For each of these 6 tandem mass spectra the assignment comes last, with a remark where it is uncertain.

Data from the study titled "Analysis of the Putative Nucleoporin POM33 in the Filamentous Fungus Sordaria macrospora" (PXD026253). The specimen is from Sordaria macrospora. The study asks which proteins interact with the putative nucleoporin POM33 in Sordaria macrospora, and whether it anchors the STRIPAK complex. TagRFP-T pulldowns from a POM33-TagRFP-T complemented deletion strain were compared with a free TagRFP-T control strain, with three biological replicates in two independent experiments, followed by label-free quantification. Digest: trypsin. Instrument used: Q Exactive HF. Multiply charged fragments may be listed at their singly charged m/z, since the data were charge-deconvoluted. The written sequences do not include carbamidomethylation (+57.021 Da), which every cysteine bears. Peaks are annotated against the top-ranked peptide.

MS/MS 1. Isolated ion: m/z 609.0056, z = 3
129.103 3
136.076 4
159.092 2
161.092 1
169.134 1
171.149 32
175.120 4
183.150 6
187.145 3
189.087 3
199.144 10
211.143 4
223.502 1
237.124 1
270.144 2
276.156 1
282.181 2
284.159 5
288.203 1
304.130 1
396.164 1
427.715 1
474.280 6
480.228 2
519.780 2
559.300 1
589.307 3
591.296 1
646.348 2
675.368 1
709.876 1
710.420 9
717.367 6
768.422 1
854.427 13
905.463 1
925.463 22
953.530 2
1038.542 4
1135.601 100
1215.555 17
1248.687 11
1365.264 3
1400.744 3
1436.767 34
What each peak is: none
Interpretation: not identified

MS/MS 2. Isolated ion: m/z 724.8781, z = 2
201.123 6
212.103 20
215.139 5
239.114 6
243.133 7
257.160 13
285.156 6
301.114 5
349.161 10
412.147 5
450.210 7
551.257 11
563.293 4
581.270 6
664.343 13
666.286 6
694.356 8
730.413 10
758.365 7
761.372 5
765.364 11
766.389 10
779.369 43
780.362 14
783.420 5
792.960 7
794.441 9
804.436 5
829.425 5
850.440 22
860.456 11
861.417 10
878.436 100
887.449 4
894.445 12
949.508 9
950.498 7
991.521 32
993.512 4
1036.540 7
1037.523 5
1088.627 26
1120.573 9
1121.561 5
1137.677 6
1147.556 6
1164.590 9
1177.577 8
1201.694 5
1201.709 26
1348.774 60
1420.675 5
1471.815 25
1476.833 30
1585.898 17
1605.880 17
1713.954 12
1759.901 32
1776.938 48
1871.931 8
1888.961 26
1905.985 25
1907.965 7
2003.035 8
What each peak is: none
Interpretation: unknown

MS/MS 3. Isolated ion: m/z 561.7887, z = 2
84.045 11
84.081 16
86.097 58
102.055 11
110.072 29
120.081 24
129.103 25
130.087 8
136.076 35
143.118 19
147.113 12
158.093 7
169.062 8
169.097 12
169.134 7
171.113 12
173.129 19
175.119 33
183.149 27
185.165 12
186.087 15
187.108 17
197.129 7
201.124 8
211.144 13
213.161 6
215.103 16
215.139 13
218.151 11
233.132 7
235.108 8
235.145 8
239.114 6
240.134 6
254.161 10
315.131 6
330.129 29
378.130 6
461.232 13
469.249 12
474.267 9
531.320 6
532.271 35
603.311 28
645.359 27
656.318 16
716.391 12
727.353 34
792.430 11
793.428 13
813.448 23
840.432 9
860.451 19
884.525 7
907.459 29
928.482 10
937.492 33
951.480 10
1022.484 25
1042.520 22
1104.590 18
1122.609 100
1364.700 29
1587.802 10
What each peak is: 175.119 is y1 | 656.318 is y6 | 727.353 is y7 | 840.432 is y8 | 937.492 is y9 | 469.249 is y9 2+ | 186.087 is b2 | 169.062 is b2-NH3 | 158.093 is a2 | 84.045 is imm(Q-NH3) | 86.097 is imm(L/I) | 120.081 is imm(F) | 136.076 is imm(Y)
Interpretation: GQPLAGGYGFR
Assignment confidence: 90%
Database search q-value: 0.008; Protein's organism: Sordaria macrospora

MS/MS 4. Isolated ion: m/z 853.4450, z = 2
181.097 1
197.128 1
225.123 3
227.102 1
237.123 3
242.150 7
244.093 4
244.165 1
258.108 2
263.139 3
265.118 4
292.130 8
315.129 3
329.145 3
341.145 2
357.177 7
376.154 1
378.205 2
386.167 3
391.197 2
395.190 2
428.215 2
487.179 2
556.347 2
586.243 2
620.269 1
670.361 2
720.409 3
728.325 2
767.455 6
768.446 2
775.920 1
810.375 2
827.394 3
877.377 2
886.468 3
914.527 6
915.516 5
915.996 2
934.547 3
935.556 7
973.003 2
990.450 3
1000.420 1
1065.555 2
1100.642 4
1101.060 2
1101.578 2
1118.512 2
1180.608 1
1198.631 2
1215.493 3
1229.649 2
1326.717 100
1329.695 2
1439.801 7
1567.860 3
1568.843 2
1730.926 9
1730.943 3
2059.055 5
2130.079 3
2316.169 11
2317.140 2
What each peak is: none
Interpretation: unidentified

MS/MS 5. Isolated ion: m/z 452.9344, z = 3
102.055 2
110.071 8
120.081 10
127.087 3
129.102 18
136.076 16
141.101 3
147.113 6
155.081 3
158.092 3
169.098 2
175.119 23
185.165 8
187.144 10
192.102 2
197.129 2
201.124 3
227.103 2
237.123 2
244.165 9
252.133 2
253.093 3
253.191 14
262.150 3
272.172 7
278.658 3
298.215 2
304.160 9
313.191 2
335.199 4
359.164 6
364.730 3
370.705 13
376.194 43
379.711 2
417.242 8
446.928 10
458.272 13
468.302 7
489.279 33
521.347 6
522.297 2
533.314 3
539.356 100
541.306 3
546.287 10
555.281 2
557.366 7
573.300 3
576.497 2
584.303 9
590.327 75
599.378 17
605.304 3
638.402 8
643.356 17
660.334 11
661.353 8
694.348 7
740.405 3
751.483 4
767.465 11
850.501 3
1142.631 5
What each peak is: none
Interpretation: no peptide assigned

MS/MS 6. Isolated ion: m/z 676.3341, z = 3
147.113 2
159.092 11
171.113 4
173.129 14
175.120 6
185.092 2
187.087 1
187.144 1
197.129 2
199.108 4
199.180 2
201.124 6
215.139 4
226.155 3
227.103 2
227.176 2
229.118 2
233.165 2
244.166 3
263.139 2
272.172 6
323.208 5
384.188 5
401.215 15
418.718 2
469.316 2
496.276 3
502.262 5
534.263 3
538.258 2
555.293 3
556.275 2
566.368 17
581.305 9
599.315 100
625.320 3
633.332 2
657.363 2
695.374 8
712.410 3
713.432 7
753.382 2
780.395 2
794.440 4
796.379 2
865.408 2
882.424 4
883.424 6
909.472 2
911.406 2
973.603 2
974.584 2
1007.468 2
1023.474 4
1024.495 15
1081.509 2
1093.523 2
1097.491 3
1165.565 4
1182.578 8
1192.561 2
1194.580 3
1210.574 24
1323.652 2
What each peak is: none
Interpretation: unidentified